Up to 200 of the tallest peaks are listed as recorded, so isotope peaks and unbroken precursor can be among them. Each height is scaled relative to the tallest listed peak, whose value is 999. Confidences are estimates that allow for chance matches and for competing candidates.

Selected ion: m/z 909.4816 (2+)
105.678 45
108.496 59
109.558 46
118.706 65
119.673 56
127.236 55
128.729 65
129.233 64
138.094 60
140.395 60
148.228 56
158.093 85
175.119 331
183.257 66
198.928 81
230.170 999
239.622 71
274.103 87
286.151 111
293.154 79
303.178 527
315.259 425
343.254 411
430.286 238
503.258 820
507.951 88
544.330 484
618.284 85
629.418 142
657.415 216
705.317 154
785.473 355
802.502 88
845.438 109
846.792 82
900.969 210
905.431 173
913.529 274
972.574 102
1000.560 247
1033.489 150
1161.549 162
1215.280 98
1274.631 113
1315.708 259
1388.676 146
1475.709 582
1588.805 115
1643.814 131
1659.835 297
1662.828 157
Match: (tmt)-ISNLQQSISDAEQR, firm
Molecular formula: C72[13C]4H129N22[15N]O28
Theoretical neutral mass: 1816.9482 Da
Protein: Keratin, type II cytoskeletal 1 (KRT1, P04264)
Organism: Homo sapiens
Precursor neutral mass: 1816.949 Da
Residues whose order the peaks leave open: A11-E12
Fragment assignments:
y1+ 175.119
y2+ 303.178
y4+ 503.258
y5+ 618.284
y6+ 705.317
y8+ 905.431
y9+ 1033.489
y10+ 1161.549
y11+ 1274.631
y12+ 1388.676
y13+ 1475.709
b1+ 343.254
b2+ 430.286
b3+ 544.330
b4+ 657.415
b5+ 785.473
b6+ 913.529
b7+ 1000.560
b10+ 1315.708
y1-NH3+ 158.093
y2-NH3+ 286.151
a1+ 315.259
a4+ 629.418
a7+ 972.574
prec-NH3++ 900.969
internal SDA 274.103
tag ion 230.170

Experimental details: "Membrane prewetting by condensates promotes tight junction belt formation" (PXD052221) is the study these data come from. Organism of origin: Canis lupus familiaris. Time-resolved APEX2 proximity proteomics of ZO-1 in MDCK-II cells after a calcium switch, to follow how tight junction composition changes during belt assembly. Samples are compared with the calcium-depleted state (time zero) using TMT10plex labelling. Digestion enzyme: trypsin. MS used: Orbitrap Fusion Lumos.